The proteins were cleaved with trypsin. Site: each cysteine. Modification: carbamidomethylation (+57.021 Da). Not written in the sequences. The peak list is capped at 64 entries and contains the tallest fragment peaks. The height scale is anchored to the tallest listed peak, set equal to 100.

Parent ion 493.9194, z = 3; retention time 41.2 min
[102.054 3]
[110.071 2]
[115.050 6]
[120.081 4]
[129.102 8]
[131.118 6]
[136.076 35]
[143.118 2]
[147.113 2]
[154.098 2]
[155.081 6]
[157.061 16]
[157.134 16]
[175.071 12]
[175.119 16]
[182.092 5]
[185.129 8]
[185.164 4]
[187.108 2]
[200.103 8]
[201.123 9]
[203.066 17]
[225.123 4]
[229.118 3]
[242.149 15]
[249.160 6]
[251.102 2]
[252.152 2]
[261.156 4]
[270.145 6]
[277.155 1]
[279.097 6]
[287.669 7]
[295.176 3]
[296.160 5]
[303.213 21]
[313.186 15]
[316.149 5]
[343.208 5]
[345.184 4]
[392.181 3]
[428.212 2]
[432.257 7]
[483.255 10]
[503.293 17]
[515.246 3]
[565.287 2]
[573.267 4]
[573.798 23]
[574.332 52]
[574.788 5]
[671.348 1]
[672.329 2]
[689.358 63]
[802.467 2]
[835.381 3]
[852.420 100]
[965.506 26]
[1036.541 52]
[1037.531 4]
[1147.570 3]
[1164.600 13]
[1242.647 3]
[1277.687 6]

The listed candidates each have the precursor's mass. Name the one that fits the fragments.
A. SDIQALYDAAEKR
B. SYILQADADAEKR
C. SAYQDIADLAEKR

Option A. Per candidate, the matched b and y ions number 18 for A, 8 for B and 5 for C.

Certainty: secure
Explained peaks: y1 175.119, y2 303.213, y3 432.257, y4 503.293, y4++ 252.152, y5 574.332, y5++ 287.669, y6 689.358, y6++ 345.184, y7 852.420, y8 965.506, y8++ 483.255, y9 1036.541, y10 1164.600, y11 1277.687, b2 203.066, b3 316.149, b5 515.246, y6-H2O 671.348, y6-NH3 672.329, y10-NH3 1147.570, y10-H2O++ 573.798, a2 175.071, AL-CO internal 157.134, AL internal 185.129, QA internal 200.103, DI-CO internal 201.123, DI internal 229.118, IQ internal 242.149, LY-CO internal 249.160, YD-CO internal 251.102, LY internal 277.155, YD internal 279.097, IQA internal 313.186, LYD internal 392.181, DIQA internal 428.212, imm. E 102.054, imm. Y 136.076